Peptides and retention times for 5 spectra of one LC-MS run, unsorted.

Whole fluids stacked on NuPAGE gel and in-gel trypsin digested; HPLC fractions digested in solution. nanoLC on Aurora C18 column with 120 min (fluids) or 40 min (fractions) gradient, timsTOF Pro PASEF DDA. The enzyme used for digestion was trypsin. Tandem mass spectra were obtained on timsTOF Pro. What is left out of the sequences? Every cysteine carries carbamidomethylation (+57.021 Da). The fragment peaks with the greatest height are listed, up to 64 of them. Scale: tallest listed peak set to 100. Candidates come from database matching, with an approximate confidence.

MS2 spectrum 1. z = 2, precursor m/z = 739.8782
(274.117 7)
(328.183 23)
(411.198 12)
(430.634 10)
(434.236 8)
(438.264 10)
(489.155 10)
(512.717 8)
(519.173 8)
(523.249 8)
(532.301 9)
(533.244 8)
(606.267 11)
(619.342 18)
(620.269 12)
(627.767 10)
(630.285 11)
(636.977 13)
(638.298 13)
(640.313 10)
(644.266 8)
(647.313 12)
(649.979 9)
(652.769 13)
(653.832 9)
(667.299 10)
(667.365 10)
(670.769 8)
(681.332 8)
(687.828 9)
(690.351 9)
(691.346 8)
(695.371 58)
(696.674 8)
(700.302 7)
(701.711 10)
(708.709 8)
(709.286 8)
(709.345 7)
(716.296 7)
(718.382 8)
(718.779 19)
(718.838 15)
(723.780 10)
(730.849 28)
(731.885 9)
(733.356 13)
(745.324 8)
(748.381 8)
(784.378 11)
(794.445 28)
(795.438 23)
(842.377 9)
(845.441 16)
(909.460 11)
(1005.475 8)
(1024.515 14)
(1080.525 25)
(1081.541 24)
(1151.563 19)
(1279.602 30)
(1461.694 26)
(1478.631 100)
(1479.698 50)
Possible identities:
  VVEAGNDVYGNTIK	very high
Explained peaks: 532.301 (y5+), 695.371 (y6+), 794.445 (y7+), 909.460 (y8+), 1080.525 (y10+), 1151.563 (y11+), 690.351 (y13++), 328.183 (b3+), 784.378 (b8+), 1005.475 (y9-H2O+), 681.332 (y13-H2O++), 667.299 (b7-H2O+)
Recorded at 35.6 min

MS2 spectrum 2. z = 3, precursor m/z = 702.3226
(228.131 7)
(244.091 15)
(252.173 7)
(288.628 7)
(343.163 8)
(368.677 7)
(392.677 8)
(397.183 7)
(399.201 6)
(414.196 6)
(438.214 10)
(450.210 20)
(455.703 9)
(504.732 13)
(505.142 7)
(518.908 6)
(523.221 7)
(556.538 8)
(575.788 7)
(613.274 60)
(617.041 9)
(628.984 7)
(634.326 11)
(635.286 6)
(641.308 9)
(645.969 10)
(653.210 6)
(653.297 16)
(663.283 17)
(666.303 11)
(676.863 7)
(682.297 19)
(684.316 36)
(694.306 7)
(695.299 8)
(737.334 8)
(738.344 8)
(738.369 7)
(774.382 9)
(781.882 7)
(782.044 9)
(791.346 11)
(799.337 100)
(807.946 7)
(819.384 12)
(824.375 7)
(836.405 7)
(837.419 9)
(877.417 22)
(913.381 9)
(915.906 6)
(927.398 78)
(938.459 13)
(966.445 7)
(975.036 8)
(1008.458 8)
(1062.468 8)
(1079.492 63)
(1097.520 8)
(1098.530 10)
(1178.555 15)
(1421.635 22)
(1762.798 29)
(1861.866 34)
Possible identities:
  DQVNSHPVMAVQDAYGSMR	very high
Explained peaks: 450.210 (y4+), 613.274 (y5+), 684.316 (y6+), 799.337 (y7+), 927.398 (y8+), 1097.520 (y10+), 1762.798 (y16+), 1861.866 (y17+), 244.091 (b2+), 343.163 (b3+), 877.417 (b8+), 1008.458 (b9+), 504.732 (b9++), 1079.492 (b10+), 1178.555 (b11+), 1421.635 (b13+), 666.303 (y6-H2O+), 663.283 (b6-H2O+), 1062.468 (b10-NH3+), 738.344 (b14-NH3++), 819.384 (b15-H2O++), 414.196 (internal AVQD), 1098.530 (y10+ isotope)
Recorded at 50.3 min

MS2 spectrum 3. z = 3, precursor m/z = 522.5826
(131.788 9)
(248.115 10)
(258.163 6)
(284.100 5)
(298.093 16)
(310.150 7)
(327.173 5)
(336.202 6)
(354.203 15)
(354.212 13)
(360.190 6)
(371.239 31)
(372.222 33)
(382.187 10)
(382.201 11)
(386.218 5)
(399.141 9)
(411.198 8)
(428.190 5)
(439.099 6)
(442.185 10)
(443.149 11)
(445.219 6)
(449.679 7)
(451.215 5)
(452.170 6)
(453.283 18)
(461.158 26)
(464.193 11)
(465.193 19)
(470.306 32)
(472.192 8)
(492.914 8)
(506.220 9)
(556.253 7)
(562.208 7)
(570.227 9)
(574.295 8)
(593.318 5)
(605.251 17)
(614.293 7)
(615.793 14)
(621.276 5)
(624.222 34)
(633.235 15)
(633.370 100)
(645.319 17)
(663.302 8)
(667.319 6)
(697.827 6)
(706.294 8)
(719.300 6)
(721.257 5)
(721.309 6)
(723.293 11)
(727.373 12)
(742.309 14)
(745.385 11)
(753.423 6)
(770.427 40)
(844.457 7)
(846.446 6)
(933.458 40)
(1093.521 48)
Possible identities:
  YATHCYHYVPVR	very high
Explained peaks: 371.239 (y3+), 470.306 (y4+), 633.370 (y5+), 770.427 (y6+), 1093.521 (y8+), 615.793 (y9++), 354.212 (y3-NH3+), 453.283 (y4-NH3+), 310.150 (internal ATH), 360.190 (internal YVP), 399.141 (internal THC), 461.158 (internal HCY), 464.193 (internal YHY), 562.208 (internal THCY), 624.222 (internal CYHY)
Recorded at 19.0 min

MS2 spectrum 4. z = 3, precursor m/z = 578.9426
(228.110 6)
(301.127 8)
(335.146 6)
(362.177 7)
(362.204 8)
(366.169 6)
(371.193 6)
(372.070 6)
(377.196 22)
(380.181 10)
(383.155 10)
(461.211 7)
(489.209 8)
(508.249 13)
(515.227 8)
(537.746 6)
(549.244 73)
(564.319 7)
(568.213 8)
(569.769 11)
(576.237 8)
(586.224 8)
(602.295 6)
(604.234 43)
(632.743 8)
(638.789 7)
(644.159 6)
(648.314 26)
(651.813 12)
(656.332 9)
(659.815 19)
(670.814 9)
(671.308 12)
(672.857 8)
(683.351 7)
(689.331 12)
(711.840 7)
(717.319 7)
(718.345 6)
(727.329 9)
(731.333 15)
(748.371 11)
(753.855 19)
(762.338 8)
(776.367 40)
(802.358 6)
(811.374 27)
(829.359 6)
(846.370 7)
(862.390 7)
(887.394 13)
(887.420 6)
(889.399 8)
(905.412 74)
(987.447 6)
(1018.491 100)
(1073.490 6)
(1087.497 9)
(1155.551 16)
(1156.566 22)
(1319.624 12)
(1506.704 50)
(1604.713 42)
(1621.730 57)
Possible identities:
  IDSTYHLEQVGDAMR	very high
Explained peaks: 377.196 (y3+), 549.244 (y5+), 648.314 (y6+), 776.367 (y7+), 905.412 (y8+), 1018.491 (y9+), 1155.551 (y10+), 659.815 (y11++), 1506.704 (y13+), 753.855 (y13++), 1621.730 (y14+), 811.374 (y14++), 717.319 (b6+), 1087.497 (b9+), 380.181 (y7-NH3++), 887.394 (y8-H2O+), 569.769 (y10-NH3++), 1604.713 (y14-NH3+), 802.358 (y14-H2O++), 670.814 (b12-H2O++), 671.308 (b12-NH3++), 301.127 (internal YH), 371.193 (internal LEQ), 489.209 (internal STYH), 508.249 (internal HLEQ)
Recorded at 47.1 min

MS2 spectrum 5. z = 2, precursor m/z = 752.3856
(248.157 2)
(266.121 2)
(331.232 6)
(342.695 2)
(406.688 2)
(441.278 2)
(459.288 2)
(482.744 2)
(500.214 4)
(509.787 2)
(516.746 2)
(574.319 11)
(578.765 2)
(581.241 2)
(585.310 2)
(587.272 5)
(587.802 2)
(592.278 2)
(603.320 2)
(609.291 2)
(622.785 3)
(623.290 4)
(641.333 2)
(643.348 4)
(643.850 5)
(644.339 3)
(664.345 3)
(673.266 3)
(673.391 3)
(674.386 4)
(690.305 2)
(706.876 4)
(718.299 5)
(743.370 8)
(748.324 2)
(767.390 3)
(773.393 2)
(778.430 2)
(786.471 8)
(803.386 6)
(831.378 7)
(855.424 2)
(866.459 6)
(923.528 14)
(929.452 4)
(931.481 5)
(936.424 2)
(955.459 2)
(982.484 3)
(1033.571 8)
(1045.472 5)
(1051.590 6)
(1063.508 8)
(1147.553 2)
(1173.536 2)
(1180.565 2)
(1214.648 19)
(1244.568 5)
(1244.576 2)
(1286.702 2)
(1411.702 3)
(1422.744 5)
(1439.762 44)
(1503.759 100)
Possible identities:
  M[Oxidation]AAYQHLVDQAIK	very high
Explained peaks: 331.232 (y3+), 459.288 (y4+), 574.319 (y5+), 673.391 (y6+), 786.471 (y7+), 923.528 (y8+), 1051.590 (y9+), 1214.648 (y10+), 643.348 (y11++), 581.241 (b5+), 718.299 (b6+), 831.378 (b7+), 1045.472 (b9+), 1173.536 (b10+), 587.272 (b10++), 1244.576 (b11+), 622.785 (b11++), 441.278 (y4-H2O+), 1033.571 (y9-H2O+), 578.765 (b10-NH3++), 1180.565 (b11-CH4SO+), 690.305 (a6+), 803.386 (a7+), 743.370 (prec-H2O++), 1503.759 (prec+), 623.290 (b11++ isotope), 643.850 (y11++ isotope)
Recorded at 42.2 min